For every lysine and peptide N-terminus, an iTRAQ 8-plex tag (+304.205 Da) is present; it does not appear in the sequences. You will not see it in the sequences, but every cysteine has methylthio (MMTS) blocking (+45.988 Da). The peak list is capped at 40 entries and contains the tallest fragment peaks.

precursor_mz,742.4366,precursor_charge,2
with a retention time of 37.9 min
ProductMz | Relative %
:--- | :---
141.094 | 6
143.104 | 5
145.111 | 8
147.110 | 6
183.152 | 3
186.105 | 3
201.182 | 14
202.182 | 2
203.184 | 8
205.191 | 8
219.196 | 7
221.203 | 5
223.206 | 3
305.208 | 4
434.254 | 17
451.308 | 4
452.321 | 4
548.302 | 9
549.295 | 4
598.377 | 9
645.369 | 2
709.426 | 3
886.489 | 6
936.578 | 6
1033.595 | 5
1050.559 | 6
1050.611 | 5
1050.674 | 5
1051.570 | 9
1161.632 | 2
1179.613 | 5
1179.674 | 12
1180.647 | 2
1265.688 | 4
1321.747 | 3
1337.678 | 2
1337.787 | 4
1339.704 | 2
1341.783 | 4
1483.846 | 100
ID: ENPLQFK (prob. 95%)
Error: -4.7 ppm | Intensity explained: 19% | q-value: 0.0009 | Measured neutral mass: 1482.859 Da
Ions assigned:
434.254	b1
548.302	b2
598.377	y2
936.578	y5
886.489	b5
1033.595	y6-NH3
1050.611	y6
709.426	y3-NH3

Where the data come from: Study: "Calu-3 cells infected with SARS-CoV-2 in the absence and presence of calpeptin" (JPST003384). Source organism: Homo sapiens. Conditions of this sample: strain: Calu-3; material: cells. Protease for the digest: trypsin. Analysis was carried out on TripleTOF 5600.